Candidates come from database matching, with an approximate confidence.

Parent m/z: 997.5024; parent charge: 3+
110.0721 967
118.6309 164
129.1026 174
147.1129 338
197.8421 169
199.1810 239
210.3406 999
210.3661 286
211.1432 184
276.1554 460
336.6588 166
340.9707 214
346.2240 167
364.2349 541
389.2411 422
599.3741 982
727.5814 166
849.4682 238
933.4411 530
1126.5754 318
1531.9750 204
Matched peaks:
147.1129  y1
276.1554  y2
389.2411  y3
599.3741  y5
849.4682  y7
1126.5754  y9
364.2349  b3
129.1026  y1-H2O
346.2240  b3-H2O
199.1810  a2
211.1432  int. PI
110.0721  H immonium
Peptide call: LIHSSSRPDELIEQMQNYSYPILEK (90%)
Modified residues: none | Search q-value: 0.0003 | Stretches of unproven order: L1-H3, S4-Q16, N17-Y18, S19-Y20, P21-I22

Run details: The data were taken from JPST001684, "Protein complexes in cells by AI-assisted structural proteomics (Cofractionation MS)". Organism: Bacillus subtilis subsp. subtilis str. 168. Conditions of this sample: strain: 168. Digest: trypsin. The spectra were recorded on Q Exactive.